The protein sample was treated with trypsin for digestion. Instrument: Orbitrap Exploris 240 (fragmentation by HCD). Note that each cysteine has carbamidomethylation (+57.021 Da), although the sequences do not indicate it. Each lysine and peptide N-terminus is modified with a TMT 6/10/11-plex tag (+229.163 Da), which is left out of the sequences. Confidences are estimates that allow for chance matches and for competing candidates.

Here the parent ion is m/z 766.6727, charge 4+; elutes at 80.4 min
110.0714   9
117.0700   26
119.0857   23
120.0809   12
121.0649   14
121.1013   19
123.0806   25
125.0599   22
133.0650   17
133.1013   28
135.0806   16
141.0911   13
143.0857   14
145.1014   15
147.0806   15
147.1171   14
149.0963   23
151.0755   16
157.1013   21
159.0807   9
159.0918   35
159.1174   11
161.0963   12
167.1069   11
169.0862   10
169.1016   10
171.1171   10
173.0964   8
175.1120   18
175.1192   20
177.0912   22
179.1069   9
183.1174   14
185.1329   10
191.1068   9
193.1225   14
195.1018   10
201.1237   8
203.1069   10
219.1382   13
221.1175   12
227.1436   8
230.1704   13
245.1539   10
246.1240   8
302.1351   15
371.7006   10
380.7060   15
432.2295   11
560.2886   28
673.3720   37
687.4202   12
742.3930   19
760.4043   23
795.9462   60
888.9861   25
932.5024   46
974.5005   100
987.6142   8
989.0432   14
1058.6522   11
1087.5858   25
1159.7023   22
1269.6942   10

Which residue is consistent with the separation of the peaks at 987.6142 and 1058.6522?
Difference 71.0380, in line with alanine (A) (residue mass 71.0371).

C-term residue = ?
Arginine [R].

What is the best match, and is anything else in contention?
SDQLSVDIISWGCTITALQVKDR
Conf.: very strong
Alternative assignments: none close

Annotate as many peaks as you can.
159.0918 is immonium W | 175.1192 is y1 | 201.1237 is internal LS | 230.1704 is whole tag | 302.1351 is internal SVD | 432.2295 is b2 | 560.2886 is b3 | 673.3720 is b4 | 687.4202 is y10++ | 742.3930 is b5-H2O | 760.4043 is b5 | 795.9462 is y12++ | 888.9861 is y13++ | 932.5024 is y14++ | 974.5005 is b7 | 987.6142 is y6 | 989.0432 is y15++ | 1058.6522 is y7 | 1087.5858 is b8 | 1159.7023 is y8 | 1269.6942 is b10-H2O